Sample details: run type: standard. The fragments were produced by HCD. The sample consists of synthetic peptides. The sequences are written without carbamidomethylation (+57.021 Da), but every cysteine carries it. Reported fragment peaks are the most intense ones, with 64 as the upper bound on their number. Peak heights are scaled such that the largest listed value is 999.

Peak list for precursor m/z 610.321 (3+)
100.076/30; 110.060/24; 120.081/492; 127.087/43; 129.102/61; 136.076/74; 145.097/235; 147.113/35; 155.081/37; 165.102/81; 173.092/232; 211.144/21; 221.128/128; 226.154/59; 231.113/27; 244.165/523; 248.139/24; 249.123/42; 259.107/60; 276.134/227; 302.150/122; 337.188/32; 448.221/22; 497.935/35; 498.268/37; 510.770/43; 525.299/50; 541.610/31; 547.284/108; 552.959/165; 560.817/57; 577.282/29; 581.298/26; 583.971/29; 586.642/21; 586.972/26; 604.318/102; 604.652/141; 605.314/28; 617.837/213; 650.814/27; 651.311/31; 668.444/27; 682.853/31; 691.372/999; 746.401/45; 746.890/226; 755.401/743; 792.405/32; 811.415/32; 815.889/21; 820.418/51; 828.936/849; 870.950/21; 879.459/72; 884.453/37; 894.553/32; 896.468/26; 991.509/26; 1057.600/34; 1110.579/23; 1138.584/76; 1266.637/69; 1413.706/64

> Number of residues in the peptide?
Residues: 15.

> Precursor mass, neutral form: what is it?
In daltons, 1827.941, from (m/z − 1.00728) × 3.

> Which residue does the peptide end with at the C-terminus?
Residue: lysine (K).

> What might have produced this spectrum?
1. ATFQFNAFRFQNIPK	almost certain, 99%

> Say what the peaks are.
120.081 is imm F, 129.102 is y1-H2O, 145.097 is a2, 147.113 is y1, 155.081 is b2-H2O, 173.092 is b2, 211.144 is IP internal, 221.128 is TF-CO internal, 226.154 is y2-H2O, 231.113 is TF-H2O internal, 244.165 is y2, 248.139 is FQ-CO internal, 249.123 is TF internal, 276.134 is FQ internal, 302.150 is b3-H2O, 448.221 is b4, 525.299 is y8++, 552.959 is y13+++, 560.817 is y9++, 577.282 is b5-H2O, 586.642 is y14+++, 586.972 is y14+++ isotope, 604.318 is p-H2O+++, 604.652 is p-H2O+++ isotope, 617.837 is y10++, 682.853 is y11-NH3++, 691.372 is y11++, 746.890 is y12-NH3++, 755.401 is y12++, 820.418 is y13-NH3++, 828.936 is y13++, 870.950 is y14-NH3++, 879.459 is y14++